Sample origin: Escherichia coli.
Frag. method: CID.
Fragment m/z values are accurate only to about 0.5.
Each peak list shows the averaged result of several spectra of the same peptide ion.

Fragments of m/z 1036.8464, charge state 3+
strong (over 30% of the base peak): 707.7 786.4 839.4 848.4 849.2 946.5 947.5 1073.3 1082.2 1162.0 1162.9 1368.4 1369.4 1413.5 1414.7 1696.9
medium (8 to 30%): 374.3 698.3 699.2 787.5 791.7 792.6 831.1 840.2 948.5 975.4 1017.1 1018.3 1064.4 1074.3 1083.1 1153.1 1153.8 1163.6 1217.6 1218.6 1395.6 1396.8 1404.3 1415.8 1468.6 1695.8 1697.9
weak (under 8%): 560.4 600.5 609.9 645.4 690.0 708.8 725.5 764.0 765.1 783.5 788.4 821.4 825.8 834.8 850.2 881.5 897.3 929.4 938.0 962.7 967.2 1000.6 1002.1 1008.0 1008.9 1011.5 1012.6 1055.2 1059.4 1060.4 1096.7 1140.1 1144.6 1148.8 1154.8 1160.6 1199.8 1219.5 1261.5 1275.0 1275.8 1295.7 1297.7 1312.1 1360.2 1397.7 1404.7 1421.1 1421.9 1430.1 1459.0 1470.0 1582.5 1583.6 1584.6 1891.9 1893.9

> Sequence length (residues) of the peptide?
The peptide has 27 residues.

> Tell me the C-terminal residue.
It is arginine (R).

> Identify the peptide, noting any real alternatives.
1. HLPSPLFTDTWTADIPVGTLC[Carbamidomethyl]PEWAQR [99%]

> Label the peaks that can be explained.
| m/z | ion |
|---|---|
| 374.3 | y3 |
| 560.4 | y4 |
| 645.4 | b6 |
| 707.7 | y12^2+ |
| 725.5 | b13-H2O^2+ |
| 764.0 | y13^2+ |
| 786.4 | y6 |
| 787.5 | y6 M+1 |
| 791.7 | b14^2+ |
| 821.4 | y14^2+ |
| 839.4 | b15-H2O^2+ |
| 848.4 | b15^2+ |
| 946.5 | y7 or b17^2+ |
| 975.4 | b18^2+ |
| 1000.6 | y17^2+ |
| 1059.4 | y8 |
| 1073.3 | b20-H2O^2+ |
| 1082.2 | b20^2+ |
| 1153.1 | b21-H2O^2+ |
| 1160.6 | y9 |
| 1162.0 | b21^2+ |
| 1217.6 | y10 |
| 1218.6 | y10 M+1 |
| 1295.7 | b11 |
| 1368.4 | b24^2+ |
| 1395.6 | y12-H2O |
| 1695.8 | b15 |
| 1696.9 | b15 M+1 |
| 1891.9 | b17 |

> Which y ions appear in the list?
y3, y4, y6, y8, y9, y10, y12, y13, y14 and y17.

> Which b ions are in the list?
b6, b11, b14, b15, b17, b18, b20, b21 and b24.

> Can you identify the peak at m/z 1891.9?
The ion observed at m/z 1891.9 is b17. It represents the first 17 residues (HLPSPLFTDTWTADIPV), charge 1+.

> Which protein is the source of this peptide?
Ribulokinase (araB, P08204), residues 233 to 259.